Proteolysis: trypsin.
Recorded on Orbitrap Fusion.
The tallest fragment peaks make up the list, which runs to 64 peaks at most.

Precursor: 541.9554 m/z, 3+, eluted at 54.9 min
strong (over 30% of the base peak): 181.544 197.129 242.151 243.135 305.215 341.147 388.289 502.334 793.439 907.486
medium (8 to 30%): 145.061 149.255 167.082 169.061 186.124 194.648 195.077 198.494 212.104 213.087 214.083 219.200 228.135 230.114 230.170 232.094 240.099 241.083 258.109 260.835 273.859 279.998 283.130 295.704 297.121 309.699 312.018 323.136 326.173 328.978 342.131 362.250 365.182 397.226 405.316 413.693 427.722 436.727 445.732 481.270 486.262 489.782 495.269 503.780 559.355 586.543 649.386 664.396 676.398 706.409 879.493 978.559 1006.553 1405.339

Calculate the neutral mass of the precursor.
1622.844 Da, obtained as 3 × (m/z − 1.00728).

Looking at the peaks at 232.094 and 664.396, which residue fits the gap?
The match is lysine (K) with a TMTpro tag: gap 432.302, residue mass 432.302.

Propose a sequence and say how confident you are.
- SGSK[+304.2071]ENVQETQI 99%

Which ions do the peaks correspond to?
b2 145.061 | b3 232.094 | b4 664.396 | b5 793.439 | b5(2+) 397.226 | b6 907.486 | b7 1006.553 | b7(2+) 503.780 | y2-18 242.151 | y2-17 243.135 | b3-18 214.083 | b6-17(2+) 445.732 | b7-17(2+) 495.269 | a6 879.493 | a7 978.559 | int(SK[+304.2071]E) 649.386 | int(K[+304.2071]EN) 676.398 | int(GSK[+304.2071]E) 706.409 | tag ion 305.215

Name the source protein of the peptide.
Leucine-rich repeat-containing protein 4B (Lrrc4b, P0C192), residues 698 to 709.

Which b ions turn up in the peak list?
b2, b3, b4, b5, b6 and b7.

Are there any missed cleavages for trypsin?
Uncut after K4; total 1.